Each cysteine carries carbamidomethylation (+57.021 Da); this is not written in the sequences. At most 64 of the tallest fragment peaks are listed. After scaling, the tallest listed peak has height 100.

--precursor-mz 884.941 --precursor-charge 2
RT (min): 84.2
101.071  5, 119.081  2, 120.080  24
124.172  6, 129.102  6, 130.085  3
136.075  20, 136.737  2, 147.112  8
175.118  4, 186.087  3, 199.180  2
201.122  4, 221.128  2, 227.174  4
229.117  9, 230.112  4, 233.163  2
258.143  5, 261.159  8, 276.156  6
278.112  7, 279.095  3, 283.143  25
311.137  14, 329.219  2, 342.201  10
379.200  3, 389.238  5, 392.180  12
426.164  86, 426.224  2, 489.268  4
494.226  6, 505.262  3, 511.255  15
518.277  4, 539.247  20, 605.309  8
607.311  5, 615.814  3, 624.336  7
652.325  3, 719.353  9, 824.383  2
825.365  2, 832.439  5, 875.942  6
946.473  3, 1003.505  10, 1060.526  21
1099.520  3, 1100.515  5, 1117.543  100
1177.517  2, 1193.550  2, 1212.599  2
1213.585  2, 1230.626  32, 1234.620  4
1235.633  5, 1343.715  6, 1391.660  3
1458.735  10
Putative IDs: {"FYDLLGGGNLNSEIEK": 0.99}
Modified residues: none
Intensity explained: 87%
Matched peaks: 120.080 (immonium F), 129.102 (y1-H2O), 130.085 (y1-NH3), 136.075 (immonium Y), 147.112 (y1), 199.180 (LL-CO internal), 201.122 (DL-CO internal), 227.174 (LL internal), 229.117 (DL internal), 258.143 (y2-H2O), 276.156 (y2), 279.095 (YD internal), 283.143 (a2), 311.137 (b2), 342.201 (DLL internal), 389.238 (y3), 392.180 (YDL internal), 426.164 (b3), 505.262 (YDLL internal), 511.255 (a4), 518.277 (y4), 539.247 (b4), 605.309 (y5), 607.311 (y12-NH3^2), 615.814 (y12^2), 624.336 (a5), 652.325 (b5), 719.353 (y6), 832.439 (y7), 875.942 (precursor-H2O^2), 946.473 (y8), 1003.505 (y9), 1060.526 (y10), 1099.520 (y11-H2O), 1100.515 (y11-NH3), 1117.543 (y11), 1212.599 (y12-H2O), 1213.585 (y12-NH3), 1230.626 (y12), 1343.715 (y13), 1458.735 (y14)

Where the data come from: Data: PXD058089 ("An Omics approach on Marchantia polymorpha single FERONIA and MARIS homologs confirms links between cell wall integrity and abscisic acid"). Species: Marchantia polymorpha. Sample conditions: run type: fraction series; material: thallus with rhizoids; pooled conditions: Tak-1, Tak-2, Mpfer-1, Mpmri-1; extract: strong cation exchange fractionation; fraction: SCX fraction 7. The protein sample was treated with trypsin for digestion. These are HCD spectra acquired on Q Exactive Plus.